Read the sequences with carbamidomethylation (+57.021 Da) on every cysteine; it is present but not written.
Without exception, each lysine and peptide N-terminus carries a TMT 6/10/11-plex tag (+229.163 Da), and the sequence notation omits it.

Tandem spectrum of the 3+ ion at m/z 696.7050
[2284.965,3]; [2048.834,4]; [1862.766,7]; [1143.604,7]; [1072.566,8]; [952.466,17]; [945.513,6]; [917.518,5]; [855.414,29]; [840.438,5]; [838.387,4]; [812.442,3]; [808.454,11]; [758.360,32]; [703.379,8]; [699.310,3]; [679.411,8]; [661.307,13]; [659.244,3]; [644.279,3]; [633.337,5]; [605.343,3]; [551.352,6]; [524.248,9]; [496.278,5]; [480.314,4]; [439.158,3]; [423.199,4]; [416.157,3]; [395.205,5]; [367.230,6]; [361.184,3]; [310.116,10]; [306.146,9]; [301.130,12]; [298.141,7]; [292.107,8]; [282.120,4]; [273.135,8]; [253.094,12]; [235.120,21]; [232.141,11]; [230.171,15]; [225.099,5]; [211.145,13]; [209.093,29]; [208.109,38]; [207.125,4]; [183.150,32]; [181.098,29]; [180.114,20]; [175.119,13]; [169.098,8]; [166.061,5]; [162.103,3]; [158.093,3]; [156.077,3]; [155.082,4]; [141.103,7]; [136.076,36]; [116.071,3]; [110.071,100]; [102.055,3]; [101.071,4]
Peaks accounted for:
y1 +R: 175.12
y10: 1072.57
y11 +A: 1143.60
b1 +H: 367.23
b2 +L: 480.31
b3 +A: 551.35
b4 +Q: 679.41
b5 +E: 808.45
b6 +H: 945.51
y1-NH3: 158.09
a6: 917.52
imm Q: 101.07
imm E: 102.06
imm H: 110.07
whole tag: 230.17
Leading candidate: HLAQEHAGGEVELAIER, near certain
Monoisotopic mass: 2087.0963 Da; Precursor mass error: -1.5 ppm; Bonds covered: 8 of 16; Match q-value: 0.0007; Protein: Zinc finger protein 579 (ZNF579, Q8NAF0); Residues: 118-134; Organism: Homo sapiens; Order taken from the database: G8-E16

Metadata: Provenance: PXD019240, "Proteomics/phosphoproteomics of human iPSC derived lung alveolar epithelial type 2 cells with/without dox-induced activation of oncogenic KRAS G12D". The sample was sourced from Homo sapiens. Conditions of this sample: strain: iPSC line with NKX2-1 GFP and SFTPC tdTomato reporters; material: iPSC-derived alveolar epithelial type 2 cells; genotype: doxycycline-inducible KRAS G12D in AAVS1; extract: whole proteome; tmt mix: doxycycline vs vehicle. Peptides were produced with trypsin as the protease. For these measurements the instrument was Q Exactive HF-X. These are deconvoluted peaks, so an ion of higher charge, the precursor included, can appear at its 1+ m/z.